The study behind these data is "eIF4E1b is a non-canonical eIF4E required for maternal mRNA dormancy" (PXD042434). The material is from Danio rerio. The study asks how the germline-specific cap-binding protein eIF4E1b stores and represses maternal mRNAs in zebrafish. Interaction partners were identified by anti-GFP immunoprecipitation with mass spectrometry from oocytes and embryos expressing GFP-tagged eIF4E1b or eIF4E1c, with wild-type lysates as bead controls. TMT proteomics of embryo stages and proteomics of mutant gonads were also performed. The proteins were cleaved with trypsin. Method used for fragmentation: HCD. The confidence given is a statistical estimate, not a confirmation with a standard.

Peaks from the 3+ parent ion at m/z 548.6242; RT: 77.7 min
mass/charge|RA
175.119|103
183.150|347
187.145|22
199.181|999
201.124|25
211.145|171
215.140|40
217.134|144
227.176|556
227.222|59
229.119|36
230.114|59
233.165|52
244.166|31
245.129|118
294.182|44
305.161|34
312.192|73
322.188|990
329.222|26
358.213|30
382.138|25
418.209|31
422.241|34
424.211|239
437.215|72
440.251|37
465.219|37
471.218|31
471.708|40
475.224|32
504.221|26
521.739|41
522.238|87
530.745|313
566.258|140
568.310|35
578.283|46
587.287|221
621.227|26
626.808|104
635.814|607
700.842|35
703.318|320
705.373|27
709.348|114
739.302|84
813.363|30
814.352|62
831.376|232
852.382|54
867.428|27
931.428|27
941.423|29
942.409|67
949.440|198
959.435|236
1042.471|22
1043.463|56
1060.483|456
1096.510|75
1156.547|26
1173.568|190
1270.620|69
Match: LLFPLTQQHEDFR
Confidence in the match: very strong, 99%
Theoretical neutral mass: 1642.8467 Da | Precursor mass error: +2.4 ppm | Explained intensity: 89% | Protein match: Ubiquitin carboxyl-terminal hydrolase (uchl1, Q7ZTI4) | Residues: 51-63 | Peptide ends: one end was not made by the enzyme
Fragment matches: 175.119 [y(1)], 183.150 [PL-28 internal], 187.145 [LT-28 internal], 199.181 [a(2)], 211.145 [PL internal], 215.140 [LT internal], 217.134 [FP-28 internal], 227.176 [b(2)], 230.114 [TQ internal], 245.129 [FP internal], 294.182 [PLT-18 internal], 305.161 [y(2)-17], 312.192 [PLT internal], 322.188 [y(2)], 358.213 [LFP internal], 382.138 [HED internal], 424.211 [y(10)^3], 437.215 [y(3)], 440.251 [PLTQ internal], 471.218 [y(7)-18^2], 471.708 [y(7)-17^2], 521.739 [y(8)-18^2], 530.745 [y(8)^2], 566.258 [y(4)], 568.310 [PLTQQ internal], 578.283 [y(9)-18^2], 587.287 [y(9)^2], 626.808 [y(10)-18^2], 635.814 [y(10)^2], 700.842 [y(11)-17^2], 703.318 [y(5)], 705.373 [PLTQQH internal], 709.348 [y(11)^2], 813.363 [y(6)-18], 814.352 [y(6)-17], 831.376 [y(6)], 941.423 [y(7)-18], 942.409 [y(7)-17], 959.435 [y(7)], 1042.471 [y(8)-18], 1043.463 [y(8)-17], 1060.483 [y(8)], 1156.547 [y(9)-17], 1173.568 [y(9)], 1270.620 [y(10)]